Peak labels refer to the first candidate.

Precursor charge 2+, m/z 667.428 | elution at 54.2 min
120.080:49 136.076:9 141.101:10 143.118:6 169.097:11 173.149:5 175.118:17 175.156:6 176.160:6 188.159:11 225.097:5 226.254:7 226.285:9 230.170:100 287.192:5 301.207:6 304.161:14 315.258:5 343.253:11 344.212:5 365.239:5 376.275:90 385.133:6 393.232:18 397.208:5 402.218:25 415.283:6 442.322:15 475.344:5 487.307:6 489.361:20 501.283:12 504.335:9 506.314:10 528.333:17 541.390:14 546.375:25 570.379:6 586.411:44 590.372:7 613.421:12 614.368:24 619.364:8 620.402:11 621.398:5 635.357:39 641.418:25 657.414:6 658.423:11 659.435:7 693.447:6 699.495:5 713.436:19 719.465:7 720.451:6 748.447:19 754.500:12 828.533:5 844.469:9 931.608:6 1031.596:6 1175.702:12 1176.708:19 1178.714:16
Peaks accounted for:
y1	376.275
y2	489.361
y3	586.411
y4	699.495
y5	828.533
b1	393.232
b2	506.314
b3	635.357
b4	748.447
a1	365.239
a4	720.451
precursor-18^2+	658.423
Imm-Y	136.076
intact tag	230.170
Putative peptide: [TMT6plex]-YLEIPLK[TMT6plex] [99%]
Mods: a TMT 6/10/11-plex tag on the N-terminus and a TMT 6/10/11-plex tag on K7; Elemental formula: C59[13C]8H110N10[15N]2O15; Explained intensity: 41%; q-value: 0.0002; Protein's organism: Homo sapiens; Order not fixed by the main ion series: none

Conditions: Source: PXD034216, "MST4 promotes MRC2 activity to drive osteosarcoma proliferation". The sample originates from Homo sapiens. Recorded for this sample: strain: SaOS-2; material: osteosarcoma cells; tmt mix: MST4 overexpression and empty vector control, three replicates each. Digestion was done with trypsin. MS2 spectra: HCD, acquired on Orbitrap Fusion.